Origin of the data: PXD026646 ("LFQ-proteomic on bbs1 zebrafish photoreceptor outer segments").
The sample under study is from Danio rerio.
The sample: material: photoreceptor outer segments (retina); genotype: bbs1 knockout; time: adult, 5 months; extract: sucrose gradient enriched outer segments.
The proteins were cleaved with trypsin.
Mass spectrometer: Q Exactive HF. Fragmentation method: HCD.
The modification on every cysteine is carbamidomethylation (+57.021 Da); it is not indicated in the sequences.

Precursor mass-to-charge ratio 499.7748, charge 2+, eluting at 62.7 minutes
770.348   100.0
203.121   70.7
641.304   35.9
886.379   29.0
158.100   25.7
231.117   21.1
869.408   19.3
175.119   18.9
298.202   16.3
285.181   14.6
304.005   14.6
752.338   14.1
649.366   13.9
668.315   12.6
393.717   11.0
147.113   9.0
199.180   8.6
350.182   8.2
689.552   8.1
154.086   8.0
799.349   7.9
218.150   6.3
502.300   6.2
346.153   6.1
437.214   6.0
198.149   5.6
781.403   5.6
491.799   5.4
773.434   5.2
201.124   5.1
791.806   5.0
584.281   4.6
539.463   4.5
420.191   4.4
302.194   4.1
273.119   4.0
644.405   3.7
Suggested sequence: (ac)-GLHFGNLAK (high, 90%)
Mods: acetylation on the N-terminus | Matched intensity: 14% | Cleavages seen: 6 of 8 | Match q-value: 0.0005 | Source protein: Cytochrome b-c1 complex subunit 8 (uqcrq, F1QEJ5) | Species: Danio rerio | Precursor neutral mass: 997.535 Da
Peaks accounted for:
770.348   100.0 (none)
203.121   70.7 (none)
641.304   35.9 (none)
886.379   29.0 (none)
158.100   25.7 (none)
231.117   21.1 (none)
869.408   19.3 (none)
175.119   18.9 (none)
298.202   16.3 (none)
285.181   14.6 (none)
304.005   14.6 (none)
752.338   14.1 (none)
649.366   13.9 (y6)
668.315   12.6 (b6)
393.717   11.0 (y7++)
147.113   9.0 (y1)
199.180   8.6 (none)
350.182   8.2 (b3)
689.552   8.1 (none)
154.086   8.0 (none)
799.349   7.9 (none)
218.150   6.3 (y2)
502.300   6.2 (y5)
346.153   6.1 (none)
437.214   6.0 (none)
198.149   5.6 (none)
781.403   5.6 (b7)
491.799   5.4 (none)
773.434   5.2 (none)
201.124   5.1 (y2-NH3)
791.806   5.0 (none)
584.281   4.6 (none)
539.463   4.5 (none)
420.191   4.4 (none)
302.194   4.1 (none)
273.119   4.0 (none)
644.405   3.7 (none)